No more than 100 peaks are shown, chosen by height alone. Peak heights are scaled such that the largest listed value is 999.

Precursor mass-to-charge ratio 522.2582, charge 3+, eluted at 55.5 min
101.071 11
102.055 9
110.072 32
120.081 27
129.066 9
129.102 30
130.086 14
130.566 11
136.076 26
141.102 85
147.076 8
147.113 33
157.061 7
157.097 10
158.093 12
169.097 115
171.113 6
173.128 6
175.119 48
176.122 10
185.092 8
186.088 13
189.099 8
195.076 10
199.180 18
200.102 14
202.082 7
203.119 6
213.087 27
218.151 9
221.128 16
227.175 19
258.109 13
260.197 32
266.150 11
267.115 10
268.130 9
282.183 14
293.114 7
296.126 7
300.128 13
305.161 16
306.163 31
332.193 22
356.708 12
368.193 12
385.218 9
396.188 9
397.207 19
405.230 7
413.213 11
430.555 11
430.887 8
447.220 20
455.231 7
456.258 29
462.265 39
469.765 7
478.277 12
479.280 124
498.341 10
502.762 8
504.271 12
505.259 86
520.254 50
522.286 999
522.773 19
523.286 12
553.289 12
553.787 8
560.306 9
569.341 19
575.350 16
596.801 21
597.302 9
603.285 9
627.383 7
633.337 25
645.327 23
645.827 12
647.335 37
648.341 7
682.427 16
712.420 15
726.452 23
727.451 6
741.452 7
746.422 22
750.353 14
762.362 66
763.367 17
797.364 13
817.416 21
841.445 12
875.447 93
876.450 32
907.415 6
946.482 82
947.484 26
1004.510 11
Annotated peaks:
175.119 y1 +R
462.265 y4 +SSL
575.350 y5 +I
356.708 y6^2+ +H
841.445 y7 +E
1004.510 y8 +Y
502.762 y8^2+
553.289 y9^2+ +T
596.801 y10^2+ +S
645.327 y11^2+ +P
430.555 y11^3+
158.093 y1-NH3
157.061 b2-H2O
258.109 b3-H2O
147.076 a2
102.055 immonium E
110.072 immonium H
136.076 immonium Y
176.122 y1 M+1
430.887 y11^3+ M+1
553.787 y9^2+ M+1
597.302 y10^2+ M+1
645.827 y11^2+ M+1
Hits:
1. SSTPSTYEHISSLR | 0.99
Mods: none; Elemental formula: C66H105N19O25; Monoisotopic mass: 1563.7529 Da; Matched intensity: 12%; Backbone bonds with an ion: 9 of 13; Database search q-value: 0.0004

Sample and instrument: Digestion enzyme: trypsin. Fragmentation mode: HCD.